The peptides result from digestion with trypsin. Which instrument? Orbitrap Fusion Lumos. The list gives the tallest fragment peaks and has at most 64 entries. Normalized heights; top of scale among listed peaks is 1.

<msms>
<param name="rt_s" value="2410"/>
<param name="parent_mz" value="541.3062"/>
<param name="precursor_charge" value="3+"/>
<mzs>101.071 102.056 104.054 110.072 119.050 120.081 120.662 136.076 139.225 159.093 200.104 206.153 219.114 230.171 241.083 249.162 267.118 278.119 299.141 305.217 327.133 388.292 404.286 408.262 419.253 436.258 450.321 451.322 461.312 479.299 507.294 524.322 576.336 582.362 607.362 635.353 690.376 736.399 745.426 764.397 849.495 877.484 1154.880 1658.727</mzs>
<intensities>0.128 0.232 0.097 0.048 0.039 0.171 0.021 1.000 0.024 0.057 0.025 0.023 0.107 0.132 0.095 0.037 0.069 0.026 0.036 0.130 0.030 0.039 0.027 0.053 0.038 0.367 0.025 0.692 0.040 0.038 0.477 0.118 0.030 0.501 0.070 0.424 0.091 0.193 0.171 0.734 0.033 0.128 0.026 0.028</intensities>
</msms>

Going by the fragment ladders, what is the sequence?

A precursor at m/z 541.3062 with charge 3+ means a neutral mass of 1620.897 Da.

y series, reading in from the C-terminus, initial value water plus a proton (19.018):
y1 451.322: +432.304 = K(+304.21)
y2 582.362: +131.040 = M
y3 745.426: +163.064 = Y
Final y -> MH+: 876.48 = an open gap

b ions, from the N-terminus, starting at a proton (1.007):
b1 436.258: +435.251 = M with the terminal +304.21
b2 507.294: +71.036 = A
b3 635.353: +128.059 = Q
b4 764.397: +129.044 = E
b5 877.484: +113.087 = L/I
From the last b ion to the whole peptide (MH+, less water): 726.41 = an open gap

The peptide in the match is [TMTpro]-MAQELYMK[TMTpro], at 1620.886 Da by calculation. Caveat: nothing in these steps tells L from I.

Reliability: 0.99
Fragment matches: 136.076 is immonium Y | 764.397 is b4 | 451.322 is y1 | 582.362 is y2 | 507.294 is b2 | 635.353 is b3 | 436.258 is b1 | 102.056 is immonium E | 736.399 is a4 | 745.426 is y3 | 305.217 is cleaved tag | 101.071 is immonium Q | 877.484 is b5 | 104.054 is immonium M | 607.362 is a3 | 408.262 is a1 | 479.299 is a2 | 200.104 is int. AQ